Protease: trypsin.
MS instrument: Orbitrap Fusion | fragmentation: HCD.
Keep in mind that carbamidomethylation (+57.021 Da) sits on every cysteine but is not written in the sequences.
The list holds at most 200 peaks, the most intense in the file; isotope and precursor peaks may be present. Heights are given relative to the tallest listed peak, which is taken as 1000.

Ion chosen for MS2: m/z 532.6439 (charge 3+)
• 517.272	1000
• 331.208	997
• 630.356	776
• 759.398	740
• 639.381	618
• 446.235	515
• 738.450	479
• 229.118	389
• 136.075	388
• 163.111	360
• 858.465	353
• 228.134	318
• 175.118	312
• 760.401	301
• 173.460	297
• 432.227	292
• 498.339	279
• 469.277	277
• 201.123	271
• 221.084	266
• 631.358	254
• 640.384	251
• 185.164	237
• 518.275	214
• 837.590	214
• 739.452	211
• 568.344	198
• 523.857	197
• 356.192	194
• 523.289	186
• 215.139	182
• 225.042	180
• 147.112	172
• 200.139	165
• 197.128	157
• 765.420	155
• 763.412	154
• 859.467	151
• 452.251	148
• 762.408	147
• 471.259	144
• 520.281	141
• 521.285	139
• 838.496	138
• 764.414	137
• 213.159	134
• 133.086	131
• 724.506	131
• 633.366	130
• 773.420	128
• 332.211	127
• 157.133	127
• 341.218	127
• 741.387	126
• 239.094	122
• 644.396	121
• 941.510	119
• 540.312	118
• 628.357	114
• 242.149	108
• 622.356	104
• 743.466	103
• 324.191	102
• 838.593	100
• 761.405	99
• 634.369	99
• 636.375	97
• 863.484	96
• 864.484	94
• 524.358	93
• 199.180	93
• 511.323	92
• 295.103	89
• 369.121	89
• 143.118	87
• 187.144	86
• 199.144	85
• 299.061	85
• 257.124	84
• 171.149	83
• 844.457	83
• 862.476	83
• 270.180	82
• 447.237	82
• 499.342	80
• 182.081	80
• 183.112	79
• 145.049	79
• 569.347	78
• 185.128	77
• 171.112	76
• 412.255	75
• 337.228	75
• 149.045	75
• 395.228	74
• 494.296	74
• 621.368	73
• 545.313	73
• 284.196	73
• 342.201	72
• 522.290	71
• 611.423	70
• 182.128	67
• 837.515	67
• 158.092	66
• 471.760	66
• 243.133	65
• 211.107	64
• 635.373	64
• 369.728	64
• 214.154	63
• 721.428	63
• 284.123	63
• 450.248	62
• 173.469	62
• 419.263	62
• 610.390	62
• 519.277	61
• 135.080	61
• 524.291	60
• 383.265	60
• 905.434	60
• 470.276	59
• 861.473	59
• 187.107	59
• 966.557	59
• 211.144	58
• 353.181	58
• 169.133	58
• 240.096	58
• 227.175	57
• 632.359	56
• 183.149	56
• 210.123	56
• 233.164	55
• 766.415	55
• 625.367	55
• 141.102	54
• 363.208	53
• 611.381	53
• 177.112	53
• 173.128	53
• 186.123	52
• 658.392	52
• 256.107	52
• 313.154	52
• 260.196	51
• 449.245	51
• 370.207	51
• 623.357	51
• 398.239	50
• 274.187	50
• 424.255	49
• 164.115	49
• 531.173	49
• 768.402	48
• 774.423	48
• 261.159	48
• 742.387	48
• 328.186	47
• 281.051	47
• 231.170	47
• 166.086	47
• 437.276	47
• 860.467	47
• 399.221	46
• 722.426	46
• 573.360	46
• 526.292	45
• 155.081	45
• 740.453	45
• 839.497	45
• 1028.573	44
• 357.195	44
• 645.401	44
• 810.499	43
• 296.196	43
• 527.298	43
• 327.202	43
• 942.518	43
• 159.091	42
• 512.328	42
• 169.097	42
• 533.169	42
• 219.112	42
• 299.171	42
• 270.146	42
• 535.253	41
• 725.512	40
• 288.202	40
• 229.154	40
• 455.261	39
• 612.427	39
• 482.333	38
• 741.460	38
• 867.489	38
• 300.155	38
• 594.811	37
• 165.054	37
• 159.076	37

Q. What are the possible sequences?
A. VQQLVAVVELADGVR (near certain)

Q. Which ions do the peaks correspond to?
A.
* 143.118 = internal-VA-28
* 157.133 = internal-LA-28
* 158.092 = y1-17
* 171.112 = internal-VA
* 171.149 = internal-VV-28
* 175.118 = y1
* 185.128 = internal-LA
* 185.164 = internal-LV-28
* 199.144 = internal-VV
* 200.139 = a2
* 201.123 = internal-VE-28
* 210.123 = b2-18
* 211.107 = b2-17
* 213.159 = internal-LV
* 214.154 = internal-QL-28
* 215.139 = internal-EL-28
* 228.134 = b2
* 229.118 = internal-VE
* 242.149 = internal-QL
* 243.133 = internal-EL
* 257.124 = internal-QQ
* 270.180 = internal-VAV
* 274.187 = y2
* 284.196 = internal-LVA
* 300.155 = internal-LAD
* 324.191 = internal-VEL-18
* 328.186 = internal-VVE
* 331.208 = y3
* 332.211 = y3 isotope
* 341.218 = internal-QLV
* 342.201 = internal-VEL
* 356.192 = b3
* 357.195 = b3 isotope
* 370.207 = internal-QQL
* 383.265 = internal-LVAV
* 399.221 = internal-AVVE
* 412.255 = internal-QLVA
* 446.235 = y4
* 447.237 = y4 isotope
* 452.251 = b4-17
* 469.277 = b4
* 470.276 = b4 isotope
* 517.272 = y5
* 518.275 = y5 isotope
* 519.277 = y5 2nd isotope
* 568.344 = b5
* 569.347 = b5 isotope
* 621.368 = b6-18
* 622.356 = b6-17
* 623.357 = b6-17 isotope
* 630.356 = y6
* 631.358 = y6 isotope
* 632.359 = y6 2nd isotope
* 639.381 = b6
* 640.384 = b6 isotope
* 721.428 = b7-17
* 722.426 = b7-17 isotope
* 738.450 = b7
* 739.452 = b7 isotope
* 740.453 = b7 2nd isotope
* 741.387 = y7-18
* 741.460 = b7 3rd isotope
* 742.387 = y7-18 isotope
* 759.398 = y7
* 760.401 = y7 isotope
* 761.405 = y7 2nd isotope
* 837.515 = b8
* 858.465 = y8
* 859.467 = y8 isotope
* 860.467 = y8 2nd isotope
* 966.557 = b9
* 1028.573 = y10

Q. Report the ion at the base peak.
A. m/z 517.272 is due to y5, that is, the last 5 residues (ADGVR), charge 1+.

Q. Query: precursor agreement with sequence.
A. We calculate m/z 532.6420, so the error is +3.5 ppm.

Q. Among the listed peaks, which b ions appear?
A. b2, b3, b4, b5, b6, b7, b8 and b9.